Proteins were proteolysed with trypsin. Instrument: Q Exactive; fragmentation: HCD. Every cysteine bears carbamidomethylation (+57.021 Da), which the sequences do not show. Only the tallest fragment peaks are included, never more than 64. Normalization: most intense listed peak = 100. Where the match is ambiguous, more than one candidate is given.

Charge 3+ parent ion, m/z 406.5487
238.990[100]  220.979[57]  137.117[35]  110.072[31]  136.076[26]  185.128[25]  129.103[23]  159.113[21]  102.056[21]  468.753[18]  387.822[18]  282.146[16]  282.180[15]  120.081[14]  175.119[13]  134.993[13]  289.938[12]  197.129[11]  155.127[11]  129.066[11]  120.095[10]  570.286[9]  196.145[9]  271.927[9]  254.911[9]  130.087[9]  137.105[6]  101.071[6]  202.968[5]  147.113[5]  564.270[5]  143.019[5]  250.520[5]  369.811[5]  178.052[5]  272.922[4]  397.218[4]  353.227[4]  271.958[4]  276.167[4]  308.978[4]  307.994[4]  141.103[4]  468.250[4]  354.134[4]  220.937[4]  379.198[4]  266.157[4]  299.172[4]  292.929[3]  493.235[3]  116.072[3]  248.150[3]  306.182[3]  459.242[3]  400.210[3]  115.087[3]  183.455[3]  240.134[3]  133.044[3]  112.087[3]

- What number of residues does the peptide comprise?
  It contains 9 residues.

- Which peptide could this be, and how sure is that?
  R(+10)DPNNYR(+10)PR(+10)
Confidence in the match: secure
Runners-up: none close

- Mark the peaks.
  185.128: y1 +R(+10)
282.180: y2 +P
306.182: y4^2 +YR(+10)
468.753: y7^2 +PNN
282.146: b2 +R(+10)D
379.198: b3 +P
493.235: b4 +N
136.076: Y immonium

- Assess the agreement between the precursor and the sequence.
  Taking 406.5474 as the calculated m/z, the error equals +3.2 ppm.

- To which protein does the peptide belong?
  ATP-binding cassette sub-family E member 1 (ABCE1, P61221, Homo sapiens), residues 568 to 576.

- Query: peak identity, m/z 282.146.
  What appears at m/z 282.146 is b2, namely the first 2 residues (RD), charge 1+.